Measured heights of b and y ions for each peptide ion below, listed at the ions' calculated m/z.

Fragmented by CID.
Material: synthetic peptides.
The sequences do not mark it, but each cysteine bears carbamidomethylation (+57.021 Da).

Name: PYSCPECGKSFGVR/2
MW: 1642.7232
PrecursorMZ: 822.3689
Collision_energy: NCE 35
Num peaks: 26
261.123 4 b2+
331.209 3 y3+
348.155 5 b3+
455.732 4 y8++
478.277 6 y4+
508.186 10 b4+
565.309 19 y5+
568.779 27 y10++
648.795 19 y11++
692.311 44 y12++
693.404 26 y6+
734.281 5 b6+
735.313 2 b13++
750.426 14 y7+
773.842 29 y13++
894.312 3 b7+
910.456 19 y8+
1039.499 6 y9+
1079.428 9 b9+
1136.552 100 y10+
1166.460 1 b10+
1296.582 11 y11+
1313.529 3 b11+
1383.614 15 y12+
1469.619 5 b13+
1546.678 1 y13+

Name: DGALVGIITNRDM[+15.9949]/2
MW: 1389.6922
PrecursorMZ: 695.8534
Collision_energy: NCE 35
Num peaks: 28
244.093 11 b3+
281.080 6 y2+
357.177 17 b4+
383.182 2 y6++
437.181 7 y3+
439.724 1 y7++
456.245 25 b5+
468.234 7 y8++
513.267 9 b6+
517.769 20 y9++
551.224 32 y4+
555.817 1 b11++
574.311 8 y10++
609.829 4 y11++
613.330 5 b12++
626.351 33 b7+
638.340 7 y12++
652.272 54 y5+
739.435 26 b8+
765.356 57 y6+
840.483 21 b9+
878.440 12 y7+
935.461 100 y8+
954.525 4 b10+
1034.530 24 y9+
1110.627 14 b11+
1147.614 2 y10+
1225.654 9 b12+

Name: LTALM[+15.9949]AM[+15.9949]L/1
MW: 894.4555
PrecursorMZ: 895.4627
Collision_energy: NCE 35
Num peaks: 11
279.137 2 y2+
286.176 1 b3+
350.174 6 y3+
399.260 2 b4+
497.210 24 y4+
546.296 28 b5+
610.294 26 y5+
617.333 34 b6+
681.331 30 y6+
764.368 100 b7+
782.379 9 y7+

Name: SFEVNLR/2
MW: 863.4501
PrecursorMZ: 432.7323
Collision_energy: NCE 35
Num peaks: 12
175.119 5 y1+
235.108 42 b2+
288.203 4 y2+
315.682 2 y5++
364.150 17 b3+
389.216 7 y6++
402.246 18 y3+
463.219 7 b4+
501.314 31 y4+
577.262 1 b5+
630.357 100 y5+
690.346 2 b6+

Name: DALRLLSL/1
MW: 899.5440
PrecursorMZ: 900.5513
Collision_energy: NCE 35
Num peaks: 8
300.155 1 b3+
456.257 7 b4+
569.341 4 b5+
601.403 2 y5+
682.425 5 b6+
714.487 2 y6+
769.457 8 b7+
785.524 100 y7+

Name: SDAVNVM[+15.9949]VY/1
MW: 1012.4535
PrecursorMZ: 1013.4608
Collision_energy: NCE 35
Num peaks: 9
428.185 6 y3+
487.215 3 b5+
527.253 4 y4+
586.283 19 b6+
641.296 6 y5+
733.319 26 b7+
740.365 3 y6+
811.402 2 y7+
832.387 100 b8+

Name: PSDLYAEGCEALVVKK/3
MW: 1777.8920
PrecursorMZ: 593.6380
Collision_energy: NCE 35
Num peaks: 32
185.092 4 b2+
275.208 6 y2+
293.718 2 y5++
300.119 15 b3+
329.237 3 y6++
374.276 9 y3+
393.758 1 y7++
413.203 10 b4+
473.345 18 y4+
502.284 29 y9++
566.805 12 y10++
576.266 20 b5+
586.429 9 y5+
602.324 11 y11++
647.304 14 b6+
657.466 54 y6+
683.855 65 y12++
740.397 30 y13++
776.346 15 b7+
786.508 16 y7+
797.911 81 y14++
816.901 6 b15++
833.368 15 b8+
841.427 100 y15++
946.539 4 y8+
993.398 2 b9+
1003.560 12 y9+
1122.441 3 b10+
1132.603 3 y10+
1193.478 5 b11+
1203.640 2 y11+
1306.562 3 b12+